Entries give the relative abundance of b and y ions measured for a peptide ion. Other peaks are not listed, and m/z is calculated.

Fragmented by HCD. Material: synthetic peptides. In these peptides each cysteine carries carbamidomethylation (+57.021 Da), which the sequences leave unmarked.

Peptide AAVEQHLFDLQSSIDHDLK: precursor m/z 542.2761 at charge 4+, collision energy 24
peak(675.34, 1000) (y17(3+))
peak(143.08, 318) (b2)
peak(699.02, 273) (y18(3+))
peak(642.32, 258) (y16(3+))
peak(636.31, 242) (b6)
peak(260.20, 227) (y2)
peak(914.46, 151) (y8)
peak(627.31, 76) (y5)
peak(709.35, 76) (y12(2+))
peak(578.30, 61) (y10(2+))
peak(599.30, 61) (y15(3+))
peak(834.42, 61) (y14(2+))
peak(242.15, 45) (b3)
peak(457.73, 45) (y8(2+))
peak(635.82, 45) (y11(2+))
peak(740.39, 45) (y6)
peak(765.89, 45) (y13(2+))
peak(827.43, 45) (y7)
peak(147.11, 30) (y1)
peak(512.28, 30) (y4)
peak(521.76, 30) (y9(2+))
peak(670.34, 30) (b12(2+))
peak(898.45, 30) (y15(2+))
peak(414.22, 15) (y7(2+))
peak(506.25, 15) (b9(2+))
peak(556.62, 15) (y14(3+))
peak(962.97, 15) (y16(2+))
peak(1011.49, 15) (b9)

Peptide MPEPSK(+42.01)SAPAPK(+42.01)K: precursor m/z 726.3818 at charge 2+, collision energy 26
peak(547.81, 1000) (y10(2+))
peak(1094.62, 890) (y10)
peak(660.86, 810) (y12(2+))
peak(414.27, 780) (y3)
peak(358.14, 670) (b3)
peak(582.36, 440) (y5)
peak(1038.49, 360) (b10)
peak(740.43, 260) (y7)
peak(1223.66, 180) (y11)
peak(870.40, 160) (b8)
peak(229.10, 150) (b2)
peak(653.40, 140) (y6)
peak(147.11, 110) (y1)
peak(612.34, 110) (y11(2+))
peak(712.33, 100) (b6)
peak(997.57, 70) (y9)
peak(1305.65, 70) (b12)
peak(1320.72, 70) (y12)
peak(317.22, 50) (y2)
peak(910.54, 50) (y8)
peak(485.31, 40) (y4)
peak(799.37, 40) (b7)
peak(542.23, 30) (b5)
peak(499.29, 20) (y9(2+))
peak(967.46, 20) (b9)
peak(455.20, 10) (b4)
peak(455.77, 10) (y8(2+))
peak(484.23, 10) (b9(2+))

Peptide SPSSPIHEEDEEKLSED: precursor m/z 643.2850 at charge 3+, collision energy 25
peak(872.38, 1000) (y15(2+))
peak(785.35, 422) (y13(2+))
peak(185.09, 411) (b2)
peak(828.87, 256) (y14(2+))
peak(134.04, 89) (y1)
peak(680.28, 89) (y11(2+))
peak(920.91, 78) (y16(2+))
peak(272.12, 67) (b3)
peak(849.38, 67) (y7)
peak(897.91, 67) (b16(2+))
peak(350.12, 56) (y3)
peak(418.20, 56) (b8(2+))
peak(482.72, 56) (b9(2+))
peak(604.76, 56) (b11(2+))
peak(353.68, 44) (b7(2+))
peak(720.34, 44) (y6)
peak(789.87, 44) (b14(2+))
peak(263.09, 33) (y2)
peak(591.30, 33) (y5)
peak(1093.45, 33) (y9)
peak(1222.50, 33) (y10)

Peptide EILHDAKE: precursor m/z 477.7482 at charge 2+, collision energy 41
peak(148.06, 1000) (y1)
peak(599.28, 838) (y5)
peak(462.22, 689) (y4)
peak(243.13, 635) (b2)
peak(300.14, 608) (y5(2+))
peak(347.19, 527) (y3)
peak(276.16, 487) (y2)
peak(712.36, 365) (y6)
peak(608.30, 203) (b5)
peak(356.68, 149) (y6(2+))
peak(404.22, 95) (b7(2+))

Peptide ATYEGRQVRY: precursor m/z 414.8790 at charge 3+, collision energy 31
peak(535.77, 1000) (y8(2+))
peak(454.24, 770) (y7(2+))
peak(586.30, 450) (y9(2+))
peak(389.72, 290) (y6(2+))
peak(173.09, 100) (b2)
peak(182.08, 50) (y1)
peak(338.18, 30) (y2)
peak(565.31, 30) (y4)
peak(437.25, 10) (y3)

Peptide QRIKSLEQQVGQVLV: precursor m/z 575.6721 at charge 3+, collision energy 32
peak(698.39, 1000) (b12(2+))
peak(747.92, 420) (b13(2+))
peak(605.85, 320) (b10(2+))
peak(231.17, 310) (y2)
peak(634.36, 310) (b11(2+))
peak(556.31, 250) (b9(2+))
peak(118.09, 140) (y1)
peak(526.35, 60) (b4)
peak(398.25, 50) (b3)
peak(855.50, 50) (b7)
peak(983.56, 50) (b8)
peak(1111.62, 50) (b9)
peak(492.29, 40) (b8(2+))
peak(1210.69, 40) (b10)
peak(1267.71, 30) (b11)
peak(613.38, 20) (b5)
peak(804.47, 20) (b14(2+))
peak(1112.63, 20) (y10)
peak(428.26, 10) (b7(2+))
peak(1395.77, 10) (b12)

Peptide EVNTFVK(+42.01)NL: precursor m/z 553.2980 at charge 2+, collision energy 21
peak(416.25, 1000) (y3)
peak(246.14, 940) (y2)
peak(690.35, 560) (b6)
peak(860.45, 480) (b7)
peak(229.12, 430) (b2)
peak(515.32, 300) (y4)
peak(591.28, 300) (b5)
peak(430.73, 240) (b7(2+))
peak(974.49, 220) (b8)
peak(132.10, 210) (y1)
peak(487.75, 190) (b8(2+))
peak(662.39, 170) (y5)
peak(877.48, 160) (y7)
peak(444.21, 110) (b4)
peak(343.16, 100) (b3)
peak(763.43, 70) (y6)

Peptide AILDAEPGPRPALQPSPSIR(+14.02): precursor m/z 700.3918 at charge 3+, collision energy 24
peak(743.93, 1000) (y14(2+))
peak(958.02, 320) (y18(2+))
peak(901.48, 250) (y17(2+))
peak(808.45, 150) (y15(2+))
peak(843.97, 110) (y16(2+))
peak(613.32, 100) (b6)
peak(185.13, 90) (b2)
peak(670.39, 80) (y6)
peak(413.24, 40) (b4)
peak(298.21, 30) (b3)
peak(335.70, 30) (y6(2+))
peak(484.28, 30) (b5)
peak(695.40, 30) (y13(2+))
peak(666.89, 20) (y12(2+))
peak(715.39, 20) (b14(2+))
peak(486.30, 10) (y4)